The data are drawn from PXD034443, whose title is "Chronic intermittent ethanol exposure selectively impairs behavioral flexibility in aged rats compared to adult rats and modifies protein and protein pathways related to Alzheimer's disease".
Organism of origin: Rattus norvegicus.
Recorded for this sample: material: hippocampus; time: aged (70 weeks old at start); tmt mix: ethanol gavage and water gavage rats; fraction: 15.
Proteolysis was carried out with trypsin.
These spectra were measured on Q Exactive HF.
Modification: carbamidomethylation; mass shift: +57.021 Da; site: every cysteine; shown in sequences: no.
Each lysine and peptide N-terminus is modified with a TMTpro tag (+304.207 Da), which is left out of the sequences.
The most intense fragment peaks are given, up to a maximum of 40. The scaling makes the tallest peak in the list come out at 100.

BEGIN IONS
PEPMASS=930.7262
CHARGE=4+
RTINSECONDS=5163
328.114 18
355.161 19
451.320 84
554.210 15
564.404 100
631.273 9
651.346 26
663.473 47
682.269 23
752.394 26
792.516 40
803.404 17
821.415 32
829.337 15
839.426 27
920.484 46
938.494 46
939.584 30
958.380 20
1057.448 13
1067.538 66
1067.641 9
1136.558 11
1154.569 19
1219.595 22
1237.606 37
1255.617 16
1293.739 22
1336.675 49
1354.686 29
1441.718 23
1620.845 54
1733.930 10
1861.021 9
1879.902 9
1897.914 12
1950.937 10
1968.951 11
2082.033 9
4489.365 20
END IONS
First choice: CSVTSVESTVSSGTQTAIPDDPEQFEVIK
P(correct): 99%
Close rivals: nothing close
PTMs: only the fixed ones; Calculated monoisotopic mass: 3718.8744 Da; Precursor mass error: +0.3 ppm; Source protein: Brefeldin A-inhibited guanine nucleotide-exchange protein 2 (Arfgef2, Q7TSU1); Organism: Rattus norvegicus; Observed mass: 3718.876 Da; Order taken from the database: C1-V3, S12-A17, P19-D21, P22-E23
Fragment annotation: y1 451.320, y2 564.404, y3 663.473, y4 792.516, y5 939.584, y6 1067.641, y8 1293.739, y11 1620.845, y12 1733.930, b3 651.346, b4 752.394, b5 839.426, b6 938.494, b7 1067.538, b8 1154.569, b9 1255.617, b10 1354.686, b11 1441.718, b5-H2O 821.415, b6-H2O 920.484, b8-H2O 1136.558, b9-H2O 1237.606, b10-H2O 1336.675, b16-H2O 1897.914, b17-H2O 1968.951, b18-H2O 2082.033, PDD internal 328.114, PEQ internal 355.161, PDDPE internal 554.210, PEQFE internal 631.273, PDDPEQ internal 682.269